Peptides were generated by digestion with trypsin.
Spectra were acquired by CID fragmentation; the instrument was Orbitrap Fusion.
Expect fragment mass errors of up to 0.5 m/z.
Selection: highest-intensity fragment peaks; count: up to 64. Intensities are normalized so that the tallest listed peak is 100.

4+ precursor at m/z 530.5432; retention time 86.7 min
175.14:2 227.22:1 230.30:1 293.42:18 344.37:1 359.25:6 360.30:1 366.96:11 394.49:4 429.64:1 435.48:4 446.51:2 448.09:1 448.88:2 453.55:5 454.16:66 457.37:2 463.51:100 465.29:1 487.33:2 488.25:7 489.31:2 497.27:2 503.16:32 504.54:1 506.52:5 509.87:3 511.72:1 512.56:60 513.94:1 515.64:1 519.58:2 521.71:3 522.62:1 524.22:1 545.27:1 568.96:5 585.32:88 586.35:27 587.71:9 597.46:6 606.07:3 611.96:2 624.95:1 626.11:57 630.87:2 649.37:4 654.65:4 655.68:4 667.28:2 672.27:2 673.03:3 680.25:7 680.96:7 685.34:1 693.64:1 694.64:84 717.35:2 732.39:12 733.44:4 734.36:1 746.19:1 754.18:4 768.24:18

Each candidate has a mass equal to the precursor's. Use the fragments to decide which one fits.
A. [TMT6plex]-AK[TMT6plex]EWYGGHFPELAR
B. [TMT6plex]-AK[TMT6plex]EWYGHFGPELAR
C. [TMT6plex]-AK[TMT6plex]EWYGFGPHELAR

A
Counting the matched b and y ions gives 21 for A, 16 for B and 12 for C.

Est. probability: 0.99
Assigned peaks: 293.42 y5 2+, 359.25 y3, 360.30 y3 13C, 366.96 y6 2+, 394.49 b3 2+, 435.48 y7 2+, 463.51 b8 3+ or y8 2+, 488.25 y4, 489.31 y4 13C, 512.56 b9 3+, 568.96 b5 2+, 585.32 y5, 586.35 y5 13C, 587.71 b11 3+, 597.46 b6 2+, 626.11 b7 2+, 694.64 b8 2+, 732.39 y6, 733.44 y6 13C, 768.24 b9 2+